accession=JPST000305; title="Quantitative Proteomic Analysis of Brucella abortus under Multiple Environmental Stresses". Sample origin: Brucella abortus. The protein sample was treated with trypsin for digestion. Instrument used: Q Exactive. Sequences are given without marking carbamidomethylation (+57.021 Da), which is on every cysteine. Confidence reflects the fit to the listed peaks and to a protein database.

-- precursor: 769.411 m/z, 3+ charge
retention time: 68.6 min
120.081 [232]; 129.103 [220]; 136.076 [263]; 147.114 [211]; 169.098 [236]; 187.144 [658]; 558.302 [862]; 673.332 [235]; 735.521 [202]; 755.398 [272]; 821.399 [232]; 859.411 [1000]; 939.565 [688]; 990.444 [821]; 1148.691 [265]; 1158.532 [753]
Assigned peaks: [(558.302, "y5+"), (673.332, "y6+ +D"), (859.411, "y7+ +W"), (990.444, "y8+ +M"), (1158.532, "y10+ +PA"), (735.521, "b7+"), (1148.691, "b11+"), (169.098, "AP internal")]
Leading candidate: KVPLLIAPAMNPAMWDNPATR
Estimated confidence: very likely
Other candidates: -
Mods: none | Monoisotopic mass: 2305.2075 Da | Share of listed intensity explained: 61% | Backbone bonds with an ion: 6 of 20 | Source protein: Coenzyme A biosynthesis bifunctional protein CoaBC (coaBC, Q576Q2) | Precursor neutral mass: 2305.211 Da